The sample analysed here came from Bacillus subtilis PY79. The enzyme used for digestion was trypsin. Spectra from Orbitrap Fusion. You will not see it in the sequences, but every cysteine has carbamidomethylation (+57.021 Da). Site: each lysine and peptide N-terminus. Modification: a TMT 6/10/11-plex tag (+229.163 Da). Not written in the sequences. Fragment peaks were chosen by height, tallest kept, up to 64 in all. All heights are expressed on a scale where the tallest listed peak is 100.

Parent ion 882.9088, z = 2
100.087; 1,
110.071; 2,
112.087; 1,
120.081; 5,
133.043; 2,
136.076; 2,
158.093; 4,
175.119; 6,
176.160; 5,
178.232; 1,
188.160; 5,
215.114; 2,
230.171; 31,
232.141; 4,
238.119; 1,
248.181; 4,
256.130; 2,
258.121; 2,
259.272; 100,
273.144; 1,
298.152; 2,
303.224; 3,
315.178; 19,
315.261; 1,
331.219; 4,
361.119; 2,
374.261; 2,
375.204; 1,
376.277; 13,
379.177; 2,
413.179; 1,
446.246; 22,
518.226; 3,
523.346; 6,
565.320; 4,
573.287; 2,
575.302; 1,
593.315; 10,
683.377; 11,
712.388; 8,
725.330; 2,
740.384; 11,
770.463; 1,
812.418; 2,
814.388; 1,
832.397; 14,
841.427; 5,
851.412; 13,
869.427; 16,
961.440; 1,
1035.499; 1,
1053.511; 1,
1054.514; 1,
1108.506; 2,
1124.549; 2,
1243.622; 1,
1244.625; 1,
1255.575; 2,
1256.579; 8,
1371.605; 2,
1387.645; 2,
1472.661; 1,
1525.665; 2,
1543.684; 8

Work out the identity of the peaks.
* 175.119 = y1 +R
* 232.141 = y2 +G
* 379.177 = y3 +M[+15.9949]
* 331.219 = b1 +T
* 446.246 = b2 +D
* 593.315 = b3 +F
* 740.384 = b4 +F
* 869.427 = b5 +E
* 1053.511 = b7 +PS
* 1124.549 = b8 +A
* 158.093 = y1-NH3
* 215.114 = y2-NH3
* 315.178 = y3-CH4SO
* 832.397 = y8-CH4SO
* 961.440 = y9-CH4SO
* 1108.506 = y10-CH4SO
* 1255.575 = y11-CH4SO
* 575.302 = b3-H2O
* 851.412 = b5-H2O
* 1035.499 = b7-H2O
* 303.224 = a1
* 565.320 = a3
* 712.388 = a4
* 841.427 = a5
* 238.119 = int(PSA-H2O)
* 256.130 = int(PSA)
* 518.226 = int(PSAFD)
* 112.087 = immonium R-NH3
* 120.081 = immonium F
* 230.171 = whole tag
* 1054.514 = b7 iso1

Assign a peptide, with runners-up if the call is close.
TDFFEPSAFDM[+15.9949]GR, 99%

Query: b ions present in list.
b1, b2, b3, b4, b5, b7 and b8.

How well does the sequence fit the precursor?
Calculated m/z: 882.9087; error: +0.2 ppm.